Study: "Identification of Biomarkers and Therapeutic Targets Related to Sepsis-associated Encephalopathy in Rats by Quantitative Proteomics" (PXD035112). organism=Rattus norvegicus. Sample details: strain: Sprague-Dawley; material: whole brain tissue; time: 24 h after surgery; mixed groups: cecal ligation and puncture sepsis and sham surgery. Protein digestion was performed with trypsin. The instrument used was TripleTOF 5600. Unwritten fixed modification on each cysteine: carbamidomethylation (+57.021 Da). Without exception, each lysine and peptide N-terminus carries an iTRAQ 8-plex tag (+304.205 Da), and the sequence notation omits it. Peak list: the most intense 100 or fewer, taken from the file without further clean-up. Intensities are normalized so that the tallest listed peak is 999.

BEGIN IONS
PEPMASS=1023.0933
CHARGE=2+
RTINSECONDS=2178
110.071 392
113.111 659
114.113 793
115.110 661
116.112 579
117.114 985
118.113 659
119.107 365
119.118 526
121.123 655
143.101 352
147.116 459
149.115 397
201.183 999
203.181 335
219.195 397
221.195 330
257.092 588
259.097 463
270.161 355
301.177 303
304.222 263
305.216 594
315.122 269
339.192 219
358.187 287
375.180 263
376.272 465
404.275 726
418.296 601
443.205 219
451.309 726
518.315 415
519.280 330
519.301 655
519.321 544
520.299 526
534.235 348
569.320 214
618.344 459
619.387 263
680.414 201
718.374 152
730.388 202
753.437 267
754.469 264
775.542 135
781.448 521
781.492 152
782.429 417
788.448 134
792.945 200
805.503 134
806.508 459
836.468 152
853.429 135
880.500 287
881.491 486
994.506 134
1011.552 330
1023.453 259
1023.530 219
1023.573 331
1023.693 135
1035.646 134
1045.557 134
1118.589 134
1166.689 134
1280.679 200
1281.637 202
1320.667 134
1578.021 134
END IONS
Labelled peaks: 451.31 = y_1 +K | 805.50 = y_5 | 404.28 = b_1 +V | 519.30 = b_2 +D | 781.45 = b_4 +VY | 880.50 = b_5 +V | 1011.55 = b_6 +M | 1320.67 = b_9-NH3 | 753.44 = a_4 | 113.11 = reporter | 114.11 = reporter | 115.11 = reporter | 116.11 = reporter | 117.11 = reporter | 118.11 = reporter | 119.11 = reporter | 119.12 = reporter
ID: VDVYVMTQPLSGK
Reliability: 90%
Modifications: only the fixed ones
Mass error: +11.4 ppm
Intensity explained: 34%
Backbone bonds with an ion: 7 of 12
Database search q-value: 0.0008
Species: Rattus norvegicus
Precursor neutral mass: 2044.172 Da